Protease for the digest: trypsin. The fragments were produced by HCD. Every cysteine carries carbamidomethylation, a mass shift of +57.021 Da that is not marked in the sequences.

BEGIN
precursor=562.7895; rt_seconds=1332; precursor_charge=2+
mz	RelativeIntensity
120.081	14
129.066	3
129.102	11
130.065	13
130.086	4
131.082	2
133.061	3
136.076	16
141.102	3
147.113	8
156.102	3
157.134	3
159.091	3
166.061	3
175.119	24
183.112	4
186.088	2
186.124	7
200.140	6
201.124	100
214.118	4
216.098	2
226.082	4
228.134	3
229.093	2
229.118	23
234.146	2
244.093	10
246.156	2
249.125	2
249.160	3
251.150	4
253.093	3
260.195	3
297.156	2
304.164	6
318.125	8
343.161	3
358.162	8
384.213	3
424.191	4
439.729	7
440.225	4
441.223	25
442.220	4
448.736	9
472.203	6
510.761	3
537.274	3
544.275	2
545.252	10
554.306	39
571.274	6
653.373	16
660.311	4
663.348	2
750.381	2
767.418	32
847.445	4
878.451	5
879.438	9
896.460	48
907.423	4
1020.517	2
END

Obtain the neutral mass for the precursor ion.
The m/z less the proton mass (1.00728), all multiplied by 2, is 1123.564 Da.

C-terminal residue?
Residue: arginine (R).

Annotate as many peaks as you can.
175.119 is y1, 186.124 is NV-CO internal, 201.124 is a2, 214.118 is NV internal, 216.098 is EN-CO internal, 226.082 is EN-H2O internal, 229.118 is b2, 244.093 is EN internal, 251.150 is IH internal, 304.164 is y2, 343.161 is ENV internal, 358.162 is b3, 384.213 is y6 2+, 424.191 is y3-NH3, 439.729 is y7-H2O 2+, 440.225 is y7-NH3 2+, 441.223 is y3, 448.736 is y7 2+, 472.203 is b4, 537.274 is y4-NH3, 554.306 is y4, 571.274 is b5, 653.373 is y5, 750.381 is y6-NH3, 767.418 is y6, 878.451 is y7-H2O, 879.438 is y7-NH3, 896.460 is y7

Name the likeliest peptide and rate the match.
DIENVIHER (99%)

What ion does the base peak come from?
The identity of the m/z 201.124 peak is a2: the first 2 residues (DI), charge 1+, minus CO.

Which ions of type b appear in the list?
b2, b3, b4 and b5.

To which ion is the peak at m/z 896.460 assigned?
Ion y7 is the peak at m/z 896.460: the last 7 residues (ENVIHER), charge 1+.

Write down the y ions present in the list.
y1, y2, y3, y4, y5, y6 and y7.